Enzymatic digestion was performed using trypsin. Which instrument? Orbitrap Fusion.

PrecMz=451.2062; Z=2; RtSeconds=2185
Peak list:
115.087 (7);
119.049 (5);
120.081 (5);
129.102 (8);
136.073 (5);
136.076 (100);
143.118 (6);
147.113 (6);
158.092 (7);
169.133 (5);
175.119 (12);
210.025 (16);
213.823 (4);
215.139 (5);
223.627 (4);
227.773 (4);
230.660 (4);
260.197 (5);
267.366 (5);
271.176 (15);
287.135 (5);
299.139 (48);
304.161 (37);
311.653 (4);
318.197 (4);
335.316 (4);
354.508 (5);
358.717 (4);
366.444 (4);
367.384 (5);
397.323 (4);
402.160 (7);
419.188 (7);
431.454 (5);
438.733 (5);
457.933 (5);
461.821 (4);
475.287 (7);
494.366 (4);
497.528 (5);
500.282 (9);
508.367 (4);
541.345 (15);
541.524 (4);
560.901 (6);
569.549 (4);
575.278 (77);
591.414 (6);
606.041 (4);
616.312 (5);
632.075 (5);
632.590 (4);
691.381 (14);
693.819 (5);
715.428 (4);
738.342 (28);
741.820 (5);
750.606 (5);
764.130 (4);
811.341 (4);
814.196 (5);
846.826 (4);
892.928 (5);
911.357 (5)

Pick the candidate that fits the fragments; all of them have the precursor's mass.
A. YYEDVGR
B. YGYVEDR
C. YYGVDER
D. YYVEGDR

Result: C, YYGVDER. Matched b and y ions per candidate: 3 for A, 3 for B, 5 for C and 3 for D.

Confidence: 99%
Ions assigned: Y immonium at 136.076; y1-NH3 at 158.092; y1 at 175.119; y2-NH3 at 287.135; a2 at 299.139; y2 at 304.161; y3-NH3 at 402.160; y3 at 419.188; y5 at 575.278; y6 at 738.342